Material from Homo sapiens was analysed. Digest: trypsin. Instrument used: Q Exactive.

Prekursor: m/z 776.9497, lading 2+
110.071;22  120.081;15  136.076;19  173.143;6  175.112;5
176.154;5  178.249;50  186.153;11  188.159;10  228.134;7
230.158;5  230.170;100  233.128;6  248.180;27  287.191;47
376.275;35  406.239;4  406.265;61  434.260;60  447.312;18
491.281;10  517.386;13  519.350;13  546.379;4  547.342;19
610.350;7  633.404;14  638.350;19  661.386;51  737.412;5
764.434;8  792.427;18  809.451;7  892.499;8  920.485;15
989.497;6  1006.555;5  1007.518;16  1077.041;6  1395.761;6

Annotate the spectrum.
F immonium = 120.08; int IN = 228.13; tag ion = 230.17; b1 = 287.19; y1 = 376.28; a2 = 406.27; b2 = 434.26; y2 = 447.31; a3 = 519.35; y3 = 546.38; b3 = 547.34; b4 = 661.39; a5 = 764.43; b5 = 792.43; b6 = 920.49; b7-H2O = 989.50; y7 = 1006.56; b7 = 1007.52

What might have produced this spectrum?
[TMT6plex]-GFINMQSVAK[TMT6plex]
Est. probability: 99%

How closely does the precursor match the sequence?
Using the theoretical m/z of 776.9497, one obtains an error of 0.0 ppm.